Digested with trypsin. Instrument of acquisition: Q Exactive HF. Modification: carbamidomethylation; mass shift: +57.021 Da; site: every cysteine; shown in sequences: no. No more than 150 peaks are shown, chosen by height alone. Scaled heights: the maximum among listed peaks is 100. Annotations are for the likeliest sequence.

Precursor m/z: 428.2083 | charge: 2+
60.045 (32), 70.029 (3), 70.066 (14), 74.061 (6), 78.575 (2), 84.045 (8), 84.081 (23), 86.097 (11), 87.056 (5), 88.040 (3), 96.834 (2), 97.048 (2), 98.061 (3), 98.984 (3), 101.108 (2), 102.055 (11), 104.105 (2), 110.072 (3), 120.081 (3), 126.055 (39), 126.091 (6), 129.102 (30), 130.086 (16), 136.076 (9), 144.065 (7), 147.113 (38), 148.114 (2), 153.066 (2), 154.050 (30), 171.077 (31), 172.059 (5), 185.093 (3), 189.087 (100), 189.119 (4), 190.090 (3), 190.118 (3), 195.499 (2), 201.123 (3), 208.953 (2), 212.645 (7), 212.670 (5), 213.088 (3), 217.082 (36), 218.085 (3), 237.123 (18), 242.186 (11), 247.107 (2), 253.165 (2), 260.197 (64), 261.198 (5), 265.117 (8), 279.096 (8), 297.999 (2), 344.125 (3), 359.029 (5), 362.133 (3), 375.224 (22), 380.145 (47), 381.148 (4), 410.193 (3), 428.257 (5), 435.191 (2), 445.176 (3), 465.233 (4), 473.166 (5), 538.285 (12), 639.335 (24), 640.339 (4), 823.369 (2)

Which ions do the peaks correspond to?
147.113 is y1 +K, 260.197 is y2 +L, 375.224 is y3 +D, 538.285 is y4 +Y, 639.335 is y5 +T, 217.082 is b2 +SE, 129.102 is y1-H2O, 130.086 is y1-NH3, 242.186 is y2-H2O, 60.045 is a1, 189.087 is a2, 237.123 is int TY-CO, 247.107 is int TY-H2O, 265.117 is int TY, 279.096 is int YD, 362.133 is int TYD-H2O, 380.145 is int TYD, 74.061 is T immonium, 84.045 is E-H2O immonium, 84.081 is K-NH3 immonium, 86.097 is L/I immonium, 88.040 is D immonium, 101.108 is K immonium, 102.055 is E immonium, 136.076 is Y immonium, 148.114 is y1 isotope, 190.090 is a2 isotope, 218.085 is b2 isotope, 261.198 is y2 isotope, 381.148 is int TYD isotope, 640.339 is y5 isotope

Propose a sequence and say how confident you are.
SETYDLK
Est. probability: 99%

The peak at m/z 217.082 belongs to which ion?
That peak, m/z 217.082, is b2: the first 2 residues (SE), charge 1+.

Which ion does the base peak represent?
What appears at m/z 189.087 is a2, namely the first 2 residues (SE), charge 1+, minus CO.